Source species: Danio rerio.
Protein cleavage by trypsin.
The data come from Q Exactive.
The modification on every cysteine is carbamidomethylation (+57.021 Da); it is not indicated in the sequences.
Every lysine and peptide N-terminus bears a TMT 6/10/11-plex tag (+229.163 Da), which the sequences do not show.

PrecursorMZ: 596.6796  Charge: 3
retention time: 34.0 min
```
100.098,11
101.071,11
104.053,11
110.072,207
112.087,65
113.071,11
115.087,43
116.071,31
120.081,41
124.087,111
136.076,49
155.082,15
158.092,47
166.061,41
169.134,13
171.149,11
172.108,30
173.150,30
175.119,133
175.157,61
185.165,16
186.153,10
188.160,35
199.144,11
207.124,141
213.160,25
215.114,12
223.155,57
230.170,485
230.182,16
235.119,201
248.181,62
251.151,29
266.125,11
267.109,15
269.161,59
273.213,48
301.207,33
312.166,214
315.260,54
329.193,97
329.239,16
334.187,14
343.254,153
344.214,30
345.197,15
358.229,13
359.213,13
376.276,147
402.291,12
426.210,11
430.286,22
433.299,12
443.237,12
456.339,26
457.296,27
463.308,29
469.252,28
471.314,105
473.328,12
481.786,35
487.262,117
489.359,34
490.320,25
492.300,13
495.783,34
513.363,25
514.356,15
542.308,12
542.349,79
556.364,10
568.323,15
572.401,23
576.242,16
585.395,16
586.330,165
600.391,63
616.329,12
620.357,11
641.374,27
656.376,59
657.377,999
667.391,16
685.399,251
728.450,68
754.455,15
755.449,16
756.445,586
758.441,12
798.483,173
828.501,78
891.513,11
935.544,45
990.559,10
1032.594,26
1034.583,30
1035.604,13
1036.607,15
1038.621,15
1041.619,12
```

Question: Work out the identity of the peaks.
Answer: 657.377 (b4), 756.445 (b5), 230.170 (intact tag), 685.399 (y7), 312.166 (y3-NH3), 110.072 (Imm-H), 235.119 (internal PH), 798.483 (y8), 586.330 (y6), 343.254 (b1), 207.124 (internal PH-CO), 175.119 (y1), 487.262 (y5), 471.314 (b2), 329.193 (y3), 542.349 (b3), 728.450 (a5), 112.087 (Imm-R-NH3), 223.155 (internal HI-CO), 315.260 (a1), 158.092 (y1-NH3), 935.544 (y9), 495.783 (b7 2+), 251.151 (internal HI), 469.252 (y5-H2O), 1032.594 (y10), 213.160 (internal IV), 185.165 (internal IV-CO), 667.391 (y7-H2O), 514.356 (a3), 568.323 (y6-H2O), 155.082 (internal PG), 334.187 (internal VPH), 215.114 (y2-NH3), 101.071 (Imm-Q), 171.149 (internal VV-CO), 199.144 (internal VV), 990.559 (b7)

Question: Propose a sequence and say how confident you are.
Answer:
1. LQADVPHIVVGTPGR	99%

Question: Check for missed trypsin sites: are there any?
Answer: Zero.

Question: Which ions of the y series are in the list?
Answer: y1, y3, y5, y6, y7, y8, y9 and y10.

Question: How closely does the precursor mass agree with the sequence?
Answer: Against the calculated m/z of 596.6825, the error is -4.9 ppm.

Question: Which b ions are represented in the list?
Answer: b1, b2, b3, b4, b5 and b7.